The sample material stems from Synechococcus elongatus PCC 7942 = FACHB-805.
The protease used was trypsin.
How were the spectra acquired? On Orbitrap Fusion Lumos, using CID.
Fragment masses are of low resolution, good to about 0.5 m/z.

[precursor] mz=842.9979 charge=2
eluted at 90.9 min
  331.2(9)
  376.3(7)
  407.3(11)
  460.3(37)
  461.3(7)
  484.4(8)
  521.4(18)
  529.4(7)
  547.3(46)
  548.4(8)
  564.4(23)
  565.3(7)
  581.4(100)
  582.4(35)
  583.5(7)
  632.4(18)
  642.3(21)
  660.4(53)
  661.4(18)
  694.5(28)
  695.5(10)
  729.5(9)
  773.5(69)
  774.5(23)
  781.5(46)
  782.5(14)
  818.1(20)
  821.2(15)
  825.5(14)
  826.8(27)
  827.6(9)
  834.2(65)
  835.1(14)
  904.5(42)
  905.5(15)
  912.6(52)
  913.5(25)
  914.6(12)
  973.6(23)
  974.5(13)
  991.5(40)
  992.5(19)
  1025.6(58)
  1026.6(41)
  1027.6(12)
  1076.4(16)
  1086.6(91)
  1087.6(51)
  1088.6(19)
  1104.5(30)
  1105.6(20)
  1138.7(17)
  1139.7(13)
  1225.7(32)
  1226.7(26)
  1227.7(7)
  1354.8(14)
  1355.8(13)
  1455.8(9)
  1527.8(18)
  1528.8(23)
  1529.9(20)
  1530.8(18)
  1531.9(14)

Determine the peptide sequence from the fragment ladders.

Precursor neutral mass is 1683.981 Da (m/z 842.9979, charge state 2+).

y ladder (C-terminus first), start = water + proton (19.018):
y(n) 484.4: +465.4 = an unread stretch
y(n) 581.4: +97.0 = P
y(n) 694.5: +113.1 = L/I
y(n) 781.5: +87.0 = S
y(n) 912.6: +131.1 = M
y(n) 1025.6: +113.0 = L/I
y(n) 1138.7: +113.1 = L/I
y(n) 1225.7: +87.0 = S
y(n) 1354.8: +129.1 = E
Gap between the last y ion and the whole peptide (MH+): 330.2 = T with the terminal +229.16

The b series is read from the N-terminus and starts from a proton (1.007):
b1 331.2: +330.2 = T with the terminal +229.16
b2 460.3: +129.1 = E
b3 547.3: +87.0 = S
b4 660.4: +113.1 = L/I
b5 773.5: +113.1 = L/I
b6 904.5: +131.0 = M
b7 991.5: +87.0 = S
b8 1104.5: +113.0 = L/I

The steps fix [+229.1629]-TESLLMSLP<465.4>, where a mass stands for residues that they leave open. Each L may be isoleucine.

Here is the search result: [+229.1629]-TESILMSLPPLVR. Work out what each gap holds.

PLVR weighs 465.306, for the gap of 465.4.
Calculated mass 1683.980 Da; observed 1683.981 Da.

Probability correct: 99%
Annotation: y5 at 581.4; b8-18 at 1086.6; b5 at 773.5; precursor-18(2+) at 834.2; y9 at 1025.6; b4 at 660.4; y8 at 912.6; b8-18 iso1 at 1087.6; y7 at 781.5; b3 at 547.3; b6 at 904.5; y9 iso1 at 1026.6; b7 at 991.5; b2 at 460.3; y5 iso1 at 582.4; y11 at 1225.7; b8 at 1104.5; y6 at 694.5; y11 iso1 at 1226.7; y8 iso1 at 913.5; b5 iso1 at 774.5; y5-17 at 564.4; b7-18 at 973.6; b4-18 at 642.3; b8 iso1 at 1105.6; b7 iso1 at 992.5; b4 iso1 at 661.4; a4 at 632.4; y10 at 1138.7; b6 iso1 at 905.5; y12 at 1354.8; y7 iso1 at 782.5; y12 iso1 at 1355.8; y10 iso1 at 1139.7; b7-18 iso1 at 974.5; y6 iso1 at 695.5; b1 at 331.2; b3 iso1 at 548.4; y4 at 484.4; y5-17 iso1 at 565.3; b2 iso1 at 461.3; b3-18 at 529.4